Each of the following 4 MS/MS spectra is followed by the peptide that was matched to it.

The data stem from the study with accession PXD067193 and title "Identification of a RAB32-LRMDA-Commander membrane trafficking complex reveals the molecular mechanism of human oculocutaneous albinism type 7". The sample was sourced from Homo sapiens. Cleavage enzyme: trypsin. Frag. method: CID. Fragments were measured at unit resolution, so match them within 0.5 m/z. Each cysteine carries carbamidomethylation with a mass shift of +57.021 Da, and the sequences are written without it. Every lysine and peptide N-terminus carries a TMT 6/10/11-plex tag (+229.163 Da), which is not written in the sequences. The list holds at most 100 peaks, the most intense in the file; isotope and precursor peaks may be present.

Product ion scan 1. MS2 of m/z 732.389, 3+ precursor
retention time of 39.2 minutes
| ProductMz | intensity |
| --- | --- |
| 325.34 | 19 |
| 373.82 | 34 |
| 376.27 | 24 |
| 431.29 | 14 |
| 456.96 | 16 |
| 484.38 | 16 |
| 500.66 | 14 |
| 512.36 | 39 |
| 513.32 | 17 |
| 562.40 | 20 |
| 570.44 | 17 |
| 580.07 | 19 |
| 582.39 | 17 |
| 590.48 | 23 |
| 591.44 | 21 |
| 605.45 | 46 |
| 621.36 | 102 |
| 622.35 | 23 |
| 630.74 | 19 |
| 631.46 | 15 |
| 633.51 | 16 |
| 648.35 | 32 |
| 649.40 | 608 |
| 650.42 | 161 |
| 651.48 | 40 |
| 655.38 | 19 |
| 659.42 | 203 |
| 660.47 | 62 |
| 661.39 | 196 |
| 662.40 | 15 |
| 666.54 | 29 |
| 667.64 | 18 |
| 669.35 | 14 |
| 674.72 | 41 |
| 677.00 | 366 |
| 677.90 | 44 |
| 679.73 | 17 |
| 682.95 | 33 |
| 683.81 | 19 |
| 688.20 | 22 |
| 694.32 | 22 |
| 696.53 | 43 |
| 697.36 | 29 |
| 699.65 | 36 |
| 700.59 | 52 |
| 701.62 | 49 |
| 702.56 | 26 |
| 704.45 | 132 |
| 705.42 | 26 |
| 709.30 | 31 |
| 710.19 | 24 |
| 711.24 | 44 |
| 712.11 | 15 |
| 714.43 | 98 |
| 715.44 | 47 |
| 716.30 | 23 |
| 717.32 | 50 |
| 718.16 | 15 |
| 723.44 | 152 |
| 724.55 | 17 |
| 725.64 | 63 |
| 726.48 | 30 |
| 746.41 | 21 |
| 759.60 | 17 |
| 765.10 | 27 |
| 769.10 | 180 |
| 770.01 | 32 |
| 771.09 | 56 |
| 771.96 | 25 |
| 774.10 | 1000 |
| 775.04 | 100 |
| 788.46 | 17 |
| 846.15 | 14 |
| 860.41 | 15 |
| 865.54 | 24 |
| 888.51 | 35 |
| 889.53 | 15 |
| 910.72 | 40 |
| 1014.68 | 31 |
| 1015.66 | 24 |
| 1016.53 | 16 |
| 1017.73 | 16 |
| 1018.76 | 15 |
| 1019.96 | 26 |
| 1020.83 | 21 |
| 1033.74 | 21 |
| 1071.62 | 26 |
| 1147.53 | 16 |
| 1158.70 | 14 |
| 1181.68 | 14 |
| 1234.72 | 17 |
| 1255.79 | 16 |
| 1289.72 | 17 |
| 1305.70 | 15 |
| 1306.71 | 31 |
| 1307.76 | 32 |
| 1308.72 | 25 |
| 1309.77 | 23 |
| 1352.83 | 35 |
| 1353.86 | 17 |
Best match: GPQHPPPPSGPEEPGEK [99%]
Peak assignments: y1 at 376.27; b3 at 512.36; b3 isotope at 513.32; y3 at 562.40; a4 at 621.36; b4 at 649.40; b4 isotope at 650.42; y4 at 659.42; y4 isotope at 660.47; y11++ at 677.00; b12++ at 704.45; b5 at 746.41; b13++ at 769.10; y13++ at 774.10; y7 at 1014.68; y7 isotope at 1015.66; y8 at 1071.62; y11 at 1352.83; y11 isotope at 1353.86

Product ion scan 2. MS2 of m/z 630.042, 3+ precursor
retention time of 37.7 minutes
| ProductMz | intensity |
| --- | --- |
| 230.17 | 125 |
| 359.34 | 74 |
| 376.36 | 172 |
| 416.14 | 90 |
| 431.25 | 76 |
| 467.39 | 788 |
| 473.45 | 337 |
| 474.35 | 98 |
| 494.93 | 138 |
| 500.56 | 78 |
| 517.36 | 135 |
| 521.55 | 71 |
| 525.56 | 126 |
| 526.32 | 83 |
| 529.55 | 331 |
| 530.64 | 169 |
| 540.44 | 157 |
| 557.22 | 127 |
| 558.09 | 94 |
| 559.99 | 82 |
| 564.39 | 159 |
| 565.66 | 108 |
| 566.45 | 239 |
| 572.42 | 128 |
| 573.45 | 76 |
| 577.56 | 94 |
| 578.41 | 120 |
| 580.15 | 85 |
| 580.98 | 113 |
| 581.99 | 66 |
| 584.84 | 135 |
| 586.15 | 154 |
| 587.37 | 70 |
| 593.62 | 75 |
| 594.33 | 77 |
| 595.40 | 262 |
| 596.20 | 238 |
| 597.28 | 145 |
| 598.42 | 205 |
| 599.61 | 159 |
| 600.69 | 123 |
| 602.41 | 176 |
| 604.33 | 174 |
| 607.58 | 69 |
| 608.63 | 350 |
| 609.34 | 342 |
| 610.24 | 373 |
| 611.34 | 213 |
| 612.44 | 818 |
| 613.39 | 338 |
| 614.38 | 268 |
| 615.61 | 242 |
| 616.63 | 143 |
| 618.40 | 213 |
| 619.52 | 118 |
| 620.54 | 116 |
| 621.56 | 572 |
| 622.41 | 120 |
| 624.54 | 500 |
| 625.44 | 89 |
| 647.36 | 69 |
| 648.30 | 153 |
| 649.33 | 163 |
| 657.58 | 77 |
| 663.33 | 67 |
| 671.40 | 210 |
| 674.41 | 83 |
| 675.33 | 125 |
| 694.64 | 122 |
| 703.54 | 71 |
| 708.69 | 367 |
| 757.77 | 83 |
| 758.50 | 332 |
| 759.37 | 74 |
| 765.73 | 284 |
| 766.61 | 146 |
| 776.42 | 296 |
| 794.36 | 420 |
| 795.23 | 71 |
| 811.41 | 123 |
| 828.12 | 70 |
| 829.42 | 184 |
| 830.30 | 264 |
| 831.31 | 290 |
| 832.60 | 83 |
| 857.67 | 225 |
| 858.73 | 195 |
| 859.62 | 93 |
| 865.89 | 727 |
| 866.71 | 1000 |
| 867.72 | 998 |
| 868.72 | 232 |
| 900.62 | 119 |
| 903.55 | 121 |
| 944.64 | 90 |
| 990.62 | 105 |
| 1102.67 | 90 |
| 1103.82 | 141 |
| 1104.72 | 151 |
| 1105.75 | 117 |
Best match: ENQTEINKPK [90%]
Peak assignments: y1 at 376.36; b5++ or y3++ at 416.14; y5++ at 529.55; y6++ at 594.33; y8++ or b8++ at 708.69; y9++ at 765.73; b5 at 831.31; y4 or b6 at 944.64

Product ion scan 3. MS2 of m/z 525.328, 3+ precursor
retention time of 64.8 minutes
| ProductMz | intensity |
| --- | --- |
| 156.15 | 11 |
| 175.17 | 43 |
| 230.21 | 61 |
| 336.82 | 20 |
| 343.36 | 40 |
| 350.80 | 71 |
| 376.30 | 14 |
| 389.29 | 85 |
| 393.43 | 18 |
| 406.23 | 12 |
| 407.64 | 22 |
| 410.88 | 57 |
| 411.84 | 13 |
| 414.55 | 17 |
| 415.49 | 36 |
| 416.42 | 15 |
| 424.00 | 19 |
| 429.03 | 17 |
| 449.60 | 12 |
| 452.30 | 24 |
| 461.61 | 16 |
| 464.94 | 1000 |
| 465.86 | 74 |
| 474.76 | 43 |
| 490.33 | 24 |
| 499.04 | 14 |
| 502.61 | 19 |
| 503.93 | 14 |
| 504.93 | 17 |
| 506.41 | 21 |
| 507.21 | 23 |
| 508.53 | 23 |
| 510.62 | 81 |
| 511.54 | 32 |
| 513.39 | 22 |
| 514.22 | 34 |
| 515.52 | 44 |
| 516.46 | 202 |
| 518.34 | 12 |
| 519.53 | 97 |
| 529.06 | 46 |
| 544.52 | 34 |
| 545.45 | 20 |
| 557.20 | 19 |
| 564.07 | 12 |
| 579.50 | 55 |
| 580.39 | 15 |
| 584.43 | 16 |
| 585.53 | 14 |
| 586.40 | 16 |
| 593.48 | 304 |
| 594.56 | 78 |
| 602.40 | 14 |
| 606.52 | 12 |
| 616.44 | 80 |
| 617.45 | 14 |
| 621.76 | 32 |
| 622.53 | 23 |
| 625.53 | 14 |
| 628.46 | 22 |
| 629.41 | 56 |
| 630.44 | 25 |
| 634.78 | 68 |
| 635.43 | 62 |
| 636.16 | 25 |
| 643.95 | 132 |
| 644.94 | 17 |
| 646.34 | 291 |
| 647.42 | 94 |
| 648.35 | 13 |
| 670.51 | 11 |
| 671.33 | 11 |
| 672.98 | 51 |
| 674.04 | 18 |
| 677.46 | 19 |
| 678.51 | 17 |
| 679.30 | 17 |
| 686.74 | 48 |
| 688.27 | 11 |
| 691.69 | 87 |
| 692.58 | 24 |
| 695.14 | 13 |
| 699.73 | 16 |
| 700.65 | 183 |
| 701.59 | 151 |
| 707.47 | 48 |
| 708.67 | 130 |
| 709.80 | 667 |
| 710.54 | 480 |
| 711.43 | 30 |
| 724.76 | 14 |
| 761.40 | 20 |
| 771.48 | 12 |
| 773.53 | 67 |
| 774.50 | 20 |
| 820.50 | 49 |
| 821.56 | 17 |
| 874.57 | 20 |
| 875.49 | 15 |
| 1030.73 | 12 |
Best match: IKLDQETLR [99%]
Peak assignments: y1 at 175.17; b1 at 343.36; y3 at 389.29; b4++ at 464.94; precursor-H2O+++ at 519.53; b5++ at 529.06; b6++ at 593.48; y8++ at 616.44; b7++ at 643.95; y5 at 646.34; y5 isotope at 647.42; b8-H2O++ at 691.69; b8++ or b2 at 700.65; y7 at 874.57

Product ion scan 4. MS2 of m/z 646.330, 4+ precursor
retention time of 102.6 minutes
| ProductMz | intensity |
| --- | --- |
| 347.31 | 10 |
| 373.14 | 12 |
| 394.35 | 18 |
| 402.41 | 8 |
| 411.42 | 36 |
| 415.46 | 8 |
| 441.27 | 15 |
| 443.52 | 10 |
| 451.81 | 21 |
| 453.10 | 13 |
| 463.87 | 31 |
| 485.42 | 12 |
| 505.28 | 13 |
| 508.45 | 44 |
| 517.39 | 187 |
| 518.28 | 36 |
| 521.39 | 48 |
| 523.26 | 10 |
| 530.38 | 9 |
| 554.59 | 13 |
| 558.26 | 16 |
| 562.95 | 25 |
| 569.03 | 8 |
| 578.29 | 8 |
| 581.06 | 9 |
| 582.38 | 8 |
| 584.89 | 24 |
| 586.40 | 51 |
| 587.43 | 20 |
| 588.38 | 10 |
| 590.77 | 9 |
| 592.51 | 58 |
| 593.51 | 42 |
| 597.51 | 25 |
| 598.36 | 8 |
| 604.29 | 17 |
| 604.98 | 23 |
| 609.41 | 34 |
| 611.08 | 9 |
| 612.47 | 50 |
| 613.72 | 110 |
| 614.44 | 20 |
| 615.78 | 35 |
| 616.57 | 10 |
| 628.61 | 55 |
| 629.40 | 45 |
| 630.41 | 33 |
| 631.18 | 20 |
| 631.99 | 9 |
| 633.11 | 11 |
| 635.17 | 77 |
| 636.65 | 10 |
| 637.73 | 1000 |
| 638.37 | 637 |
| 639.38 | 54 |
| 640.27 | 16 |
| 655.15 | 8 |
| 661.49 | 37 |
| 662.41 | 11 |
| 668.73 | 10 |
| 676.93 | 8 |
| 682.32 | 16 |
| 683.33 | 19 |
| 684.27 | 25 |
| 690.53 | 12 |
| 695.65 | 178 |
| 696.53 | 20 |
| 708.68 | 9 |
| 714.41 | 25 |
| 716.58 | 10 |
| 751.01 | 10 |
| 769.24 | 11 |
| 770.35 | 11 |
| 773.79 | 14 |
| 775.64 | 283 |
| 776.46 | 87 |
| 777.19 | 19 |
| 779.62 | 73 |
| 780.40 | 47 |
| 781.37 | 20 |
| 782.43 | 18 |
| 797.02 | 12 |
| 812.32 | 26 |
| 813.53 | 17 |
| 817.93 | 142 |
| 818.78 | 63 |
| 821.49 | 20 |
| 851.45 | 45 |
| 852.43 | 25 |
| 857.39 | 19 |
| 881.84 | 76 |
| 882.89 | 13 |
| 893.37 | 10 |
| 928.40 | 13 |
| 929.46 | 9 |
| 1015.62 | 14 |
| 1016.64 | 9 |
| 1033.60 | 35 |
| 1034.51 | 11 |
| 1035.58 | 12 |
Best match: GFLTERDDILCPDCGKDI [99%]
Peak assignments: y7++ at 517.39; y3-H2O at 586.40; y3-H2O isotope at 587.43; b9++ at 638.37; y4 at 661.49; y4 isotope at 662.41; b10++ at 695.65; b11++ at 775.64; b17+++ at 817.93; y7 at 1033.60; y7 isotope at 1034.51